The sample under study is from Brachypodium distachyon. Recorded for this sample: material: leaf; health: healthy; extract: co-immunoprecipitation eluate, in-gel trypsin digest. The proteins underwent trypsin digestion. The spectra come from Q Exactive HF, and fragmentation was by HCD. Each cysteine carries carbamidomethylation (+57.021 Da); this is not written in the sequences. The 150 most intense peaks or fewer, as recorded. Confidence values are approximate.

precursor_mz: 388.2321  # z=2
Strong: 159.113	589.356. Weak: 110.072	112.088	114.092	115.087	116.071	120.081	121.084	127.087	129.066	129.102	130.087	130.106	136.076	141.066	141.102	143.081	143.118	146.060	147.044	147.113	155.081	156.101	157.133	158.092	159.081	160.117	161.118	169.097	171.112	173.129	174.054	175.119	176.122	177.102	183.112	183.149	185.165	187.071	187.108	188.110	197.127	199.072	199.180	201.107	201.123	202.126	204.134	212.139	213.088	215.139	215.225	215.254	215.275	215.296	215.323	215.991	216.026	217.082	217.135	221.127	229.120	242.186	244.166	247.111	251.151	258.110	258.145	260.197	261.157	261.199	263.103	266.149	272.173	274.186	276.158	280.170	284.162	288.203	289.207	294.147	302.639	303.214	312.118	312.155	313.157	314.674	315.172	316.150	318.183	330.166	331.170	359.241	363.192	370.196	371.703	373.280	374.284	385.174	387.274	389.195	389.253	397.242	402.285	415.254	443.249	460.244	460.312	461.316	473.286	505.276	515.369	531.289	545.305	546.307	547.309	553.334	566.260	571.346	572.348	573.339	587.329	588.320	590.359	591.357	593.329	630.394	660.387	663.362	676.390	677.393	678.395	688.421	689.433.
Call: SVESLLK
Probability: 99%
Modified residues: none | Neutral mass: 774.450 Da | Cleavage: one end was not made by the enzyme | Residues whose order the peaks leave open: none
Matched peaks: 147.113 y(1), 260.197 y(2), 373.280 y(3), 460.312 y(4), 589.356 y(5), 688.421 y(6), 187.108 b(2), 316.150 b(3), 129.102 y(1)-H2O, 130.087 y(1)-NH3, 242.186 y(2)-H2O, 571.346 y(5)-H2O, 169.097 b(2)-H2O, 385.174 b(4)-H2O, 159.113 a(2), 173.129 internal-SL-CO, 183.112 internal-SL-H2O, 199.072 internal-ES-H2O, 201.123 internal-SL, 217.082 internal-ES, 229.120 internal-VE, 312.155 internal-ESL-H2O, 330.166 internal-ESL, 443.249 internal-ESLL, 130.106 y(1)-H2O M+1, 160.117 a(2) M+1, 161.118 a(2) M+2, 188.110 b(2) M+1, 202.126 internal-SL M+1, 261.199 y(2) M+1, 313.157 internal-ESL-H2O M+1, 331.170 internal-ESL M+1, 374.284 y(3) M+1, 461.316 y(4) M+1, 572.348 y(5)-H2O M+1, 590.359 y(5) M+1, 591.357 y(5) M+2